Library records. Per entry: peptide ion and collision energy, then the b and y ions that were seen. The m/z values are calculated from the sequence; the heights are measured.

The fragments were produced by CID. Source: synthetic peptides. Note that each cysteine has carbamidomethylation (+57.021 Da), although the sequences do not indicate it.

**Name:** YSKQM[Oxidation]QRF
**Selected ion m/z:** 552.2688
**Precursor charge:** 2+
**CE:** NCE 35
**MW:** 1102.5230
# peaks
166.09: 16 = y1
251.10: 66 = b2
299.14: 14 = y4++
322.19: 77 = y2
379.20: 43 = b3
391.68: 73 = b6++
427.22: 999 = y6++
450.25: 158 = y3
469.73: 420 = b7++
470.74: 735 = y7++
507.26: 430 = b4
597.28: 291 = y4
654.29: 115 = b5
725.34: 334 = y5
782.35: 64 = b6
853.43: 122 = y6
//

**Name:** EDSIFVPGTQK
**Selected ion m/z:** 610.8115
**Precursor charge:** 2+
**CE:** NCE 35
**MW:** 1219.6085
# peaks
245.08: 14 = b2
275.17: 3 = y2
315.18: 3 = y6++
332.11: 27 = b3
376.22: 8 = y3
388.72: 2 = y7++
433.24: 12 = y4
445.19: 62 = b4
445.26: 62 = y8++
488.78: 10 = y9++
530.29: 999 = y5
546.29: 20 = y10++
592.26: 91 = b5
629.36: 238 = y6
691.33: 213 = b6
776.43: 468 = y7
788.38: 4 = b7
845.40: 3 = b8
889.51: 30 = y8
946.45: 6 = b9
976.55: 47 = y9
1074.51: 8 = b10
1091.57: 1 = y10
//

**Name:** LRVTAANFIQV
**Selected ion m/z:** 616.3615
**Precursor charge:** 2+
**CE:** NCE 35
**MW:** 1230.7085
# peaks
246.14: 169 = y2
270.19: 19 = b2
271.18: 3 = b5++
306.70: 1 = b6++
359.23: 53 = y3
369.26: 15 = b3
437.25: 119 = b8++
470.31: 35 = b4
493.79: 280 = b9++
506.30: 46 = y4
541.35: 68 = b5
557.82: 999 = b10++
612.38: 3 = b6
620.34: 2 = y5
691.38: 21 = y6
726.43: 113 = b7
762.41: 19 = y7
863.46: 12 = y8
873.49: 253 = b8
962.53: 17 = y9
986.58: 685 = b9
1114.64: 13 = b10
//

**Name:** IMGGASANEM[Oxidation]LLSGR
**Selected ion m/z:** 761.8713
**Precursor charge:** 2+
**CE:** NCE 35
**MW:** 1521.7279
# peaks
232.14: 85 = y2
245.13: 51 = b2
302.15: 38 = b3
319.17: 570 = y3
359.17: 34 = b4
411.21: 27 = y7++
430.21: 118 = b5
432.26: 324 = y4
468.23: 27 = y8++
503.75: 27 = y9++
517.24: 41 = b6
545.34: 212 = y5
547.27: 42 = y10++
588.28: 153 = b7
611.30: 50 = y12++
639.81: 999 = y13++
692.38: 270 = y6
702.32: 75 = b8
705.33: 347 = y14++
821.42: 233 = y7
831.37: 55 = b9
935.46: 599 = y8
978.40: 60 = b10
1006.50: 438 = y9
1091.49: 102 = b11
1093.53: 827 = y10
1164.57: 125 = y11
1204.57: 339 = b12
1221.59: 93 = y12
1278.61: 415 = y13
1291.60: 99 = b13
1348.62: 21 = b14
1409.65: 3 = y14
//

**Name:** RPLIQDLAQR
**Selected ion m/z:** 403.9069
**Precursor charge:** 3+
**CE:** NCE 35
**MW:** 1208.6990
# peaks
127.58: 1 = b2++
152.09: 2 = y2++
175.12: 34 = y1
184.13: 2 = b3++
187.61: 21 = y3++
240.67: 34 = b4++
244.15: 96 = y4++
254.16: 93 = b2
301.67: 75 = y5++
303.18: 173 = y2
304.70: 519 = b5++
362.21: 234 = b6++
365.70: 136 = y6++
367.25: 90 = b3
374.21: 660 = y3
418.75: 999 = b7++
422.24: 24 = y7++
454.27: 270 = b8++
478.78: 52 = y8++
480.33: 188 = b4
487.30: 105 = y4
518.30: 85 = b9++
527.31: 6 = y9++
602.33: 337 = y5
608.39: 58 = b5
723.41: 155 = b6
730.38: 32 = y6
836.50: 10 = b7
843.47: 1 = y7
907.54: 2 = b8
//

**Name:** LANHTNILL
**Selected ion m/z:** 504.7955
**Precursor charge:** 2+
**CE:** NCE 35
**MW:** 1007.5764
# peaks
185.13: 2 = b2
245.19: 151 = y2
269.14: 1 = b5++
299.17: 1 = b3
326.16: 2 = b6++
358.27: 7 = y3
382.71: 182 = b7++
412.73: 2 = y7++
436.23: 9 = b4
439.25: 999 = b8++
448.25: 26 = y8++
472.31: 8 = y4
537.28: 5 = b5
573.36: 4 = y5
651.32: 31 = b6
710.42: 2 = y6
764.40: 526 = b7
824.46: 10 = y7
877.49: 204 = b8
895.50: 5 = y8
//

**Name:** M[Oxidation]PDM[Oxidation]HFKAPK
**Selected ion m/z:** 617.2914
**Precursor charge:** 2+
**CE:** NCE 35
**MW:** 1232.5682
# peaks
244.17: 248 = y2
245.10: 153 = b2
315.20: 194 = y3
360.12: 114 = b3
437.73: 129 = y7++
443.30: 134 = y4
495.25: 999 = y8++
507.16: 44 = b4
543.77: 305 = y9++
544.24: 451 = b9++
590.37: 318 = y5
644.22: 64 = b5
727.42: 234 = y6
791.29: 182 = b6
874.46: 166 = y7
919.38: 170 = b7
989.49: 289 = y8
990.42: 274 = b8
1086.54: 147 = y9
1087.47: 102 = b9
//

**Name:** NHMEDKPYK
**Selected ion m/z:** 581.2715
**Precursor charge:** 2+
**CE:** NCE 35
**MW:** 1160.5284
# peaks
252.11: 460 = b2
268.17: 18 = y4++
310.18: 61 = y2
314.11: 10 = b5++
378.16: 18 = b6++
383.15: 174 = b3
390.20: 26 = y6++
407.23: 397 = y3
455.72: 67 = y7++
508.22: 215 = b8++
512.19: 133 = b4
524.25: 475 = y8++
535.32: 999 = y4
627.22: 730 = b5
650.35: 138 = y5
755.31: 181 = b6
779.39: 349 = y6
852.37: 39 = b7
910.43: 886 = y7
1015.43: 161 = b8
1047.49: 6 = y8
//

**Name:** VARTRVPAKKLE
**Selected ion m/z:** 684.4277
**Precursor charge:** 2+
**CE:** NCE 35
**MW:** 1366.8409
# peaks
261.14: 6 = y2
327.21: 95 = b3
342.22: 60 = b6++
389.24: 185 = y3
390.75: 7 = b7++
392.75: 4 = y7++
426.26: 30 = b8++
428.26: 24 = b4
490.31: 360 = b9++
517.33: 117 = y4
521.32: 11 = y9++
554.36: 999 = b10++
584.36: 218 = b5
588.37: 194 = y5
599.37: 75 = y10++
610.90: 685 = b11++
634.89: 168 = y11++
784.49: 131 = y7
851.52: 103 = b8
940.59: 86 = y8
979.62: 80 = b9
1041.64: 199 = y9
1107.71: 10 = b10
1197.74: 17 = y10
//